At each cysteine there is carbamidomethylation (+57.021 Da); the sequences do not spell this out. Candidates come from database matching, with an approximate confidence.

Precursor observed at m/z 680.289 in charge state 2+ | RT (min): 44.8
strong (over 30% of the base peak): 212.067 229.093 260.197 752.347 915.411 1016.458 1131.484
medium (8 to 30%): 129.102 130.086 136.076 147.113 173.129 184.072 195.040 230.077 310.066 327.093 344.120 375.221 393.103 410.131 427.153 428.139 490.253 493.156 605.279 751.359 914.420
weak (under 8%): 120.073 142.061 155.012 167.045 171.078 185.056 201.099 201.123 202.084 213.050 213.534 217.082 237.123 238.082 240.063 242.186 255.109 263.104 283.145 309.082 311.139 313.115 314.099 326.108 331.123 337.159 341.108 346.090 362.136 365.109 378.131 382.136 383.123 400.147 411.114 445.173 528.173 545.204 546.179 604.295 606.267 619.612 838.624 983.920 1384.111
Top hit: NNDTYFN(+0.98)DDIK
Probability correct: 98%
Close rivals: none close
Modifications: deamidation on N7; Elemental formula: C58H82N14O24; Calculated monoisotopic mass: 1358.5626 Da; Explained intensity: 73%; Bond coverage: 9 of 10; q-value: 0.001; Taxon: Plasmodium falciparum; Neutral mass: 1358.563 Da; Order taken from the database: none
Assignments: 147.113 = y1 | 260.197 = y2 | 375.221 = y3 | 490.253 = y4 | 605.279 = y5 | 752.347 = y6 | 915.411 = y7 | 1016.458 = y8 | 1131.484 = y9 | 229.093 = b2 | 344.120 = b3 | 445.173 = b4 | 129.102 = y1-H2O | 130.086 = y1-NH3 | 242.186 = y2-H2O | 212.067 = b2-NH3 | 326.108 = b3-H2O | 327.093 = b3-NH3 | 427.153 = b4-H2O | 428.139 = b4-NH3 | 201.099 = a2 | 202.084 = internal-ND-CO | 217.082 = internal-DT | 230.077 = internal-ND | 263.104 = internal-FN(+0.98) | 283.145 = internal-YF-CO | 311.139 = internal-YF | 313.115 = internal-NDT-H2O | 331.123 = internal-NDT | 346.090 = internal-N(+0.98)DD | 378.131 = internal-FN(+0.98)D | 493.156 = internal-FN(+0.98)DD | 136.076 = imm(Y)

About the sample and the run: The sample was sourced from Plasmodium falciparum 3D7. Conditions of this sample: strain: 3D7; material: schizont-stage parasites (saponin-lysed infected erythrocytes); treatment: vehicle (DMSO); time: 11 hours labelling, 34 to 45 hours post-invasion; medium: RPMI 1640 with Albumax II; extract: YnMyr-labelled proteins, neutravidin enriched. The digest was prepared with trypsin. Mass spectrometer used: Q Exactive.